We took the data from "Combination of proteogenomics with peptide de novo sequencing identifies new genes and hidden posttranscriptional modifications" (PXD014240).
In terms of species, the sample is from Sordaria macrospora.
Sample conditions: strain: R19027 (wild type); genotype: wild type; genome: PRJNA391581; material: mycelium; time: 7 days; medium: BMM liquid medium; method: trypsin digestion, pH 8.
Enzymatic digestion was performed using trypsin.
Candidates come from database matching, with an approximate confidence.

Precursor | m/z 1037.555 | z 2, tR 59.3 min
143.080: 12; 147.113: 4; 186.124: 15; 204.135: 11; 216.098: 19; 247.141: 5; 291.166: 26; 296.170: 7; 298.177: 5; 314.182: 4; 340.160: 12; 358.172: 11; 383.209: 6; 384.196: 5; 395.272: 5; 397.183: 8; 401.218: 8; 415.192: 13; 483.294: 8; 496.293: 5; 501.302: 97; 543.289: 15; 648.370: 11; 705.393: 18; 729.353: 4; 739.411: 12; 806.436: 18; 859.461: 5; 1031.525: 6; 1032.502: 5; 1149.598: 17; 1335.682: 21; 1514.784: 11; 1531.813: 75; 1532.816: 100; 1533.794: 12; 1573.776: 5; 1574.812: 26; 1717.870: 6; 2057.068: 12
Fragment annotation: 147.113 = y1, 204.135 = y2, 291.166 = y3, 501.302 = y5, 648.370 = y6, 705.393 = y7, 806.436 = y8, 1149.598 = y11, 1335.682 = y12, 1531.813 = y14, 143.080 = b2, 358.172 = b4, 415.192 = b5, 543.289 = b6, 739.411 = b8, 1573.776 = b15, 186.124 = y2-H2O, 483.294 = y5-H2O, 1514.784 = y14-NH3, 340.160 = b4-H2O, 397.183 = b5-H2O, 216.098 = internal SQ, 298.177 = internal PLS, 314.182 = internal QGK, 383.209 = internal PVW, 401.218 = internal WIT, 496.293 = internal PVWI, 1532.816 = y14 iso1
Putative peptide: AASQGKPVWITETGFPLSGK
Certainty: confident
Elemental formula: C95H148N24O28; Theoretical neutral mass: 2073.0895 Da; Cleavages seen: 13 of 19; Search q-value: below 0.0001; Source protein: Probable glucan endo-1,3-beta-glucosidase eglC (SMACR_00971, A0A8S8ZLF7); Residues: 233-252; Protein's organism: Sordaria macrospora; Observed mass: 2073.095 Da